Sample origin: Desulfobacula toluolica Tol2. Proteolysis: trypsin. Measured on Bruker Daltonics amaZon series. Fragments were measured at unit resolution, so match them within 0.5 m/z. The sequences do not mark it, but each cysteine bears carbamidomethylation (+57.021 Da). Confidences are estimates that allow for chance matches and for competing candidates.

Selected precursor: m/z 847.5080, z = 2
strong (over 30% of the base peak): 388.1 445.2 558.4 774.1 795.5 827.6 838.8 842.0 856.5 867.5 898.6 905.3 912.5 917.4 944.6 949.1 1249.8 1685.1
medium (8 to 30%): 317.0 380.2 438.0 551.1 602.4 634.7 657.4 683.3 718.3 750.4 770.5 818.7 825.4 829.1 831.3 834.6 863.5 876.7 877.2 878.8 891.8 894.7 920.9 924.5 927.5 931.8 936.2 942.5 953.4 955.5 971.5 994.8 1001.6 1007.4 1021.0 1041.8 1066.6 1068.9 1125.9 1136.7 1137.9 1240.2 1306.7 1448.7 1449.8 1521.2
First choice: VGGLEIGGLAGLVLGAAAR
Est. probability: 0.99
Modifications: none
Formula: C75H132N22O22
Matched intensity: 33%
Backbone bonds with an ion: 8 of 18
From protein: Nicotinate-nucleotide--dimethylbenzimidazole phosphoribosyltransferase (cobT, K0NCE1)
Taxon: Desulfobacula toluolica
Order taken from the database: V1-G8, A16-R19
Fragment annotation: y(4) at 388.1, y(5) at 445.2, y(6) at 558.4, y(7) at 657.4, b(8) at 683.3, y(8) at 770.5, y(9) at 827.6, p-H2O++ at 838.8, b(10) at 867.5, y(10) at 898.6, b(11) at 924.5, b(13) at 1136.7, b(13) isotope at 1137.9, b(14) at 1249.8